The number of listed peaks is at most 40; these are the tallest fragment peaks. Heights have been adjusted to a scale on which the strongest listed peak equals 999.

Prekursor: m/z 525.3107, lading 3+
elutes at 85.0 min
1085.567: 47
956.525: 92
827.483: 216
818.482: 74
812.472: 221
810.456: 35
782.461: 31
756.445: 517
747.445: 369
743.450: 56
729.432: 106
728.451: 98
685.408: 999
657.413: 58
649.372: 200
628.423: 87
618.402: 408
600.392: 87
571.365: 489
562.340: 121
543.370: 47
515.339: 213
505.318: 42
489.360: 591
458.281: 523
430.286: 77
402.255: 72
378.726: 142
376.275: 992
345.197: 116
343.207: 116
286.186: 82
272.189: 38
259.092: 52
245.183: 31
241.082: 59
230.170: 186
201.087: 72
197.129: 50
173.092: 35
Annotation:
376.275,y1
489.360,y2
245.183,y2(2+)
618.402,y3
747.445,y4
818.482,y5
345.197,b1
458.281,b2
571.365,b3
685.408,b4
756.445,b5
827.483,b6
956.525,b7
1085.567,b8
600.392,y3-H2O
729.432,y4-H2O
810.456,b6-NH3
430.286,a2
543.370,a3
657.413,a4
728.451,a5
173.092,int(AE-CO)
201.087,int(AE)
241.082,int(EE-H2O)
259.092,int(EE)
230.170,whole tag
Putative peptide: (+229.16)-DLINAAEELK(+229.16) (0.99)
Mods: a TMT 6/10/11-plex tag on the N-terminus and a TMT 6/10/11-plex tag on K10
Elemental formula: C64[13C]8H122N14[15N]2O22
Calculated monoisotopic mass: 1572.9129 Da
Mass error: -1.6 ppm
Matched intensity: 81%
Cleavages seen: 9 of 9
From protein: LD45607p (CG31879, Q7KTG0)
Taxon: Drosophila melanogaster
Observed mass: 1572.910 Da

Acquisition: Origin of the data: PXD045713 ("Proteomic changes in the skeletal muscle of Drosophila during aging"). The sample comes from Drosophila melanogaster. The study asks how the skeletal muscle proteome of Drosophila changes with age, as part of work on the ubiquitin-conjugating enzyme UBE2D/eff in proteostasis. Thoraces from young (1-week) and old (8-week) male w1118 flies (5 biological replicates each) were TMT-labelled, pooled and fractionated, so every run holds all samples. Recorded for this sample: run type: fraction series; strain: w1118; material: thorax (skeletal muscle), male; mixed conditions: age 1 week and 8 weeks; fraction: 14. The protein sample was treated with trypsin for digestion. Peptides were fragmented with HCD and the spectra were recorded on Orbitrap Fusion.